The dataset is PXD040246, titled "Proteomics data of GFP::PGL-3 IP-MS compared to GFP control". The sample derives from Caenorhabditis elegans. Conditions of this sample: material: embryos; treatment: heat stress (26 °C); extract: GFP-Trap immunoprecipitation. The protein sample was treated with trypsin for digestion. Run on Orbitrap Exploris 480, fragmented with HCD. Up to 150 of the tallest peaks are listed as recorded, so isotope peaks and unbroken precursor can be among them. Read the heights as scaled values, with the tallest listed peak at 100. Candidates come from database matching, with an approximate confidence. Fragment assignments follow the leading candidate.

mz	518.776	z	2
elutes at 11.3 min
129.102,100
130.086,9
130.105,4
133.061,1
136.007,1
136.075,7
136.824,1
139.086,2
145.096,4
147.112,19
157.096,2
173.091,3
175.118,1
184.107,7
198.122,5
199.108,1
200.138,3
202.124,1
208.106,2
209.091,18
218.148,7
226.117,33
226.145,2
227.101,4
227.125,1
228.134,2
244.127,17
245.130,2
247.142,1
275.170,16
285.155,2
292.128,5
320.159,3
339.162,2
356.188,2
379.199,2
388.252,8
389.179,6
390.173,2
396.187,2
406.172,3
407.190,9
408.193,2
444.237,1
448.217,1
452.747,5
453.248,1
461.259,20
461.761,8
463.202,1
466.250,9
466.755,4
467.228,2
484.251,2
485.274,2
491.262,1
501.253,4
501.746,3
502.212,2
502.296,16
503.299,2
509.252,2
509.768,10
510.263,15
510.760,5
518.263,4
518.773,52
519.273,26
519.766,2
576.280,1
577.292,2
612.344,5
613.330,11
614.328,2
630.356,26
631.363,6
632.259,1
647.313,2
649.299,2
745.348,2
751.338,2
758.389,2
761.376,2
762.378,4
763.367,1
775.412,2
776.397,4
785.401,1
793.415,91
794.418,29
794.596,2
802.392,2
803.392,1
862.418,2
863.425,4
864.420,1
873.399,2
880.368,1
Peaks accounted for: 147.11 [y1 +K], 218.15 [y2 +A], 275.17 [y3 +G], 388.25 [y4 +L], 502.30 [y5 +N], 630.36 [y6 +Q], 793.42 [y7 +Y], 461.26 [y8++ +K], 244.13 [b2 +DK], 407.19 [b3 +Y], 762.38 [b6 +QNL], 129.10 [y1-H2O], 130.09 [y1-NH3], 200.14 [y2-H2O], 485.27 [y5-NH3], 613.33 [y6-NH3], 776.40 [y7-NH3], 452.75 [y8-NH3++], 226.12 [b2-H2O], 227.10 [b2-NH3], 389.18 [b3-H2O], 632.26 [b5-NH3], 745.35 [b6-NH3], 873.40 [b8-NH3], 379.20 [a3], 509.77 [parent-H2O++], 510.26 [parent-NH3++], 518.77 [parent++], 228.13 [NL internal], 285.16 [NLG internal], 292.13 [YQ internal], 356.19 [QNL internal], 406.17 [YQN internal], 136.08 [imm. Y], 130.11 [y1-H2O 13C], 245.13 [b2 13C], 408.19 [b3 13C], 453.25 [y8-NH3++ 13C], 461.76 [y8++ 13C], 503.30 [y5 13C], 519.27 [parent++ 13C], 614.33 [y6-NH3 13C], 631.36 [y6 13C], 794.42 [y7 13C]
Rank 1: DKYQNLGAK (99%)
Modified residues: none
Bonds covered: 8 of 8
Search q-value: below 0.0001
From protein: Chaperonin homolog Hsp-60, mitochondrial (hsp-60, P50140)
Location: 79-87
Organism: Caenorhabditis elegans